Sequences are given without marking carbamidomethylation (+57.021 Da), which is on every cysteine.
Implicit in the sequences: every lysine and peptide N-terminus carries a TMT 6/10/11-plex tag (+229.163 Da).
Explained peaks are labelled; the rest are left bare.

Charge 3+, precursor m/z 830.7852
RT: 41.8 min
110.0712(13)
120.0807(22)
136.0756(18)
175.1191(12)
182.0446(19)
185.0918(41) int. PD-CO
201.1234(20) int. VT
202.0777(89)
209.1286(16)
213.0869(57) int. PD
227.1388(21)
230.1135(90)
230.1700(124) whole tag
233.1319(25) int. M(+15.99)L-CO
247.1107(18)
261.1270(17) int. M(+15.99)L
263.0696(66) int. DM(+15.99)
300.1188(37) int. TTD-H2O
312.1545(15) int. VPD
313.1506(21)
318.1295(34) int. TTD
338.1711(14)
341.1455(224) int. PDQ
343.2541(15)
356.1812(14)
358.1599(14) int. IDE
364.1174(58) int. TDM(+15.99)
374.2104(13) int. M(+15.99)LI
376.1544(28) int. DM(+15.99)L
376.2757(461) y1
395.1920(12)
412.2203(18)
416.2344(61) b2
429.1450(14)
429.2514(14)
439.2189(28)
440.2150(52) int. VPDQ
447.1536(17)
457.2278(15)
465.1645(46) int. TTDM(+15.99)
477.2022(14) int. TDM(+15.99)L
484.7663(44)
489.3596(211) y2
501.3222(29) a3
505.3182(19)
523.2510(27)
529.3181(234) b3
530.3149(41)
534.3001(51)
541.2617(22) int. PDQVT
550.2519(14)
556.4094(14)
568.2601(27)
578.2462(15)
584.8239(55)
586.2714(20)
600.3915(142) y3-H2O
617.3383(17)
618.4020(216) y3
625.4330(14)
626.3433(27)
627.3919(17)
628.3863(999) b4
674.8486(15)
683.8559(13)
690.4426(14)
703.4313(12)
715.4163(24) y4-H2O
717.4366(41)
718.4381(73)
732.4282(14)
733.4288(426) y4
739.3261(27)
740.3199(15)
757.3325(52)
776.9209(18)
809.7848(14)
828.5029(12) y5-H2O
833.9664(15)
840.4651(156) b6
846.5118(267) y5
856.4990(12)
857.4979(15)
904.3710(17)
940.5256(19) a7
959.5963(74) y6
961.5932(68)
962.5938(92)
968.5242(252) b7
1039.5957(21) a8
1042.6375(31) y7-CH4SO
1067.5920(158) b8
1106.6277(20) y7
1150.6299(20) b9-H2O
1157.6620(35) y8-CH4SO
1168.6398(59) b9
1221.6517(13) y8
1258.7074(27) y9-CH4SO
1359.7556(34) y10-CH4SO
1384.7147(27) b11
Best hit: GELVPDQVTTDM(+15.99)LIDEIK - confident
Chemical formula: C103[13C]8H186N22[15N]2O37S
Share of listed intensity explained: 78%
Cleavages seen: 15 of 17
Residues the ladder does not order: G1-E2, P5-D6

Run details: Species of origin: Chryseobacterium sp. P567. Recorded for this sample: strain: WX1; material: cells; time: 24 h; medium: doxycycline degradation medium. The proteins underwent trypsin digestion. Acquired on Orbitrap Exploris 480 with HCD.